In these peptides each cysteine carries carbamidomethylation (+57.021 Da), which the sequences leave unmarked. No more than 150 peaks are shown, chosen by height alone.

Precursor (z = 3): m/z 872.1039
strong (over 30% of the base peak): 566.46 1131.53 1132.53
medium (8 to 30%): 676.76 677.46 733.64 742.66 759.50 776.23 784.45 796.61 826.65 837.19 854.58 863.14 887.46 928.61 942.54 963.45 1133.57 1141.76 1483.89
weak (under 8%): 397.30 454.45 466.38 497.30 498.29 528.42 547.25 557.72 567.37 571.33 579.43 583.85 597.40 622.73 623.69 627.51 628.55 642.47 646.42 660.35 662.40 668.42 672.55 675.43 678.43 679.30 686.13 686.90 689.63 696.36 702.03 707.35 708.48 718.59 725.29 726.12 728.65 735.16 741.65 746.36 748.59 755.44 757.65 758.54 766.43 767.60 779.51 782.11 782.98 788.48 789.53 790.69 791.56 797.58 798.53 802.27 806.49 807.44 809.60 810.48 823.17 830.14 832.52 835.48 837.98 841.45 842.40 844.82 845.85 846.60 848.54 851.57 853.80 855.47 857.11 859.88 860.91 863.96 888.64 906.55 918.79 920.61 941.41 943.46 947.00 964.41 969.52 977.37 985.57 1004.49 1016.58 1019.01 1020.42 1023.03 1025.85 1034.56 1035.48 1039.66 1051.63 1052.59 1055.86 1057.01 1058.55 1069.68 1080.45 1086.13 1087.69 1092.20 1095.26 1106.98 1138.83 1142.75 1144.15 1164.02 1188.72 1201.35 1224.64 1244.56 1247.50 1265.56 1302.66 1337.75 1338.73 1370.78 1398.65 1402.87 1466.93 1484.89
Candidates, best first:
* VIDSCALKPDIASLPAGDETEVGEK: almost certain, 99%
PTMs: only the fixed ones | Elemental formula: C111H184N28O42S | Calculated mass: 2613.2844 Da | Error: +2.1 ppm | Matched intensity: 37% | Backbone bonds with an ion: 8 of 24 | Precursor neutral mass: 2613.290 Da | Stretches of unproven order: V1-L7, P9-S13, G17-E19, T20-V22, G23-K25
Assignments: y11^2+ at 566.46 | y6 at 662.40 | b14-H2O^2+ at 733.64 | b14^2+ at 742.66 | b7 at 759.50 | b16^2+ at 826.65 | b8 at 887.46 | b8 isotope at 888.64 | y18^2+ at 928.61 | y9 at 963.45 | y9 isotope at 964.41 | y10 at 1034.56 | y10 isotope at 1035.48 | y11 at 1131.53 | y11 isotope at 1132.53 | b22^2+ at 1141.76 | y12 at 1244.56 | b13 at 1370.78 | b14 at 1483.89 | b14 isotope at 1484.89

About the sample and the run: Source species: Magallana gigas. The sample: material: gill mitochondria; extract: phosphoprotein-enriched mitochondrial proteins. The protease here was trypsin. Fragments were measured at unit resolution, so match them within 0.5 m/z.